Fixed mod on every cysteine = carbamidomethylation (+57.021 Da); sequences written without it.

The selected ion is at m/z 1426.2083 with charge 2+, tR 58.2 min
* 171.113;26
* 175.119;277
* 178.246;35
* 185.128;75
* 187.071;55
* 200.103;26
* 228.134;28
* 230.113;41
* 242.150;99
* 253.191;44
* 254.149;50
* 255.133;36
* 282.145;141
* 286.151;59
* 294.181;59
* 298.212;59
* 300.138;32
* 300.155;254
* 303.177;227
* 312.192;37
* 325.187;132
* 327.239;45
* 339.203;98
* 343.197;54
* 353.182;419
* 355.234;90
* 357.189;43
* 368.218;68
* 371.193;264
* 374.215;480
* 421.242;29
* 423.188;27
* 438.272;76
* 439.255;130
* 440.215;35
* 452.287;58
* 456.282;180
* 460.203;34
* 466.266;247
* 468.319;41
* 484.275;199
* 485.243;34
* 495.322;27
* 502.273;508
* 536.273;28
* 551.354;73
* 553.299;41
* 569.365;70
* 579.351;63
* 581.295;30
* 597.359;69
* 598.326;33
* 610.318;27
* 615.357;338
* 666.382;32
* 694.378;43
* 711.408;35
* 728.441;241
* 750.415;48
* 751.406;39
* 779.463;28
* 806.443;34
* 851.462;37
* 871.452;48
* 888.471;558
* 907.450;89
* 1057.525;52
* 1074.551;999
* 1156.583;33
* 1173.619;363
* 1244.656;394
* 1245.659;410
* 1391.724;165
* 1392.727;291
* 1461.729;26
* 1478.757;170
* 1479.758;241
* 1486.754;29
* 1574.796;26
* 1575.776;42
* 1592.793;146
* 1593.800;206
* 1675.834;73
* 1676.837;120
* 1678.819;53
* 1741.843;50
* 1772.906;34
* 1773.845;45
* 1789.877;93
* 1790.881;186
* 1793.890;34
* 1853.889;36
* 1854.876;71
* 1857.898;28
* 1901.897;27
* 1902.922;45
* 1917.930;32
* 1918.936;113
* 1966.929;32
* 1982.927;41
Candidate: EGLALLNGTQNM[Oxidation]NSFAVWCLLQAQR at M+1, probability 90%
Molecular formula: C123H196N36O38S2 | Theoretical neutral mass: 2849.3953 Da | Bond coverage: 20 of 24 | Measured neutral mass: 2850.402 Da (M+1 peak)
Labelled peaks:
m/z 175.12: y1+
m/z 303.18: y2+
m/z 374.22: y3+
m/z 502.27: y4+
m/z 615.36: y5+
m/z 728.44: y6+
m/z 888.47: y7+
m/z 1074.55: y8+
m/z 1173.62: y9+
m/z 1244.66: y10+
m/z 1391.72: y11+
m/z 1478.76: y12+
m/z 1592.79: y13+
m/z 1853.89: y15+
m/z 187.07: b2+
m/z 300.16: b3+
m/z 371.19: b4+
m/z 484.28: b5+
m/z 597.36: b6+
m/z 711.41: b7+
m/z 286.15: y2-NH3+
m/z 357.19: y3-NH3+
m/z 485.24: y4-NH3+
m/z 598.33: y5-NH3+
m/z 871.45: y7-NH3+
m/z 1057.53: y8-NH3+
m/z 1156.58: y9-NH3+
m/z 1461.73: y12-NH3+
m/z 1574.80: y13-H2O+
m/z 1575.78: y13-NH3+
m/z 1675.83: y14-CH4SO+
m/z 1789.88: y15-CH4SO+
m/z 1917.93: y16-CH4SO+
m/z 282.15: b3-H2O+
m/z 353.18: b4-H2O+
m/z 466.27: b5-H2O+
m/z 579.35: b6-H2O+
m/z 694.38: b7-NH3+
m/z 750.42: b8-H2O+
m/z 851.46: b9-H2O+
m/z 343.20: a4+
m/z 456.28: a5+
m/z 569.37: a6+
m/z 171.11: int. GL
m/z 185.13: int. LA
m/z 200.10: int. QA
m/z 228.13: int. LN
m/z 230.11: int. TQ
m/z 242.15: int. LQ
m/z 298.21: int. LAL
m/z 355.23: int. LLQ
m/z 460.20: int. WCL
m/z 1245.66: y10+ M+1
m/z 1392.73: y11+ M+1
m/z 1479.76: y12+ M+1
m/z 1593.80: y13+ M+1
m/z 1676.84: y14-CH4SO+ M+1
m/z 1790.88: y15-CH4SO+ M+1
m/z 1854.88: y15+ M+1
m/z 1918.94: y16-CH4SO+ M+1

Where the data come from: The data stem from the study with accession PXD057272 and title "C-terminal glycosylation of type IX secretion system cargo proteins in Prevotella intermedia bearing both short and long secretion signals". The sample was prepared from Prevotella intermedia ATCC 25611 = DSM 20706. For digestion, trypsin was used. Tandem mass spectra were obtained on Orbitrap Fusion Lumos.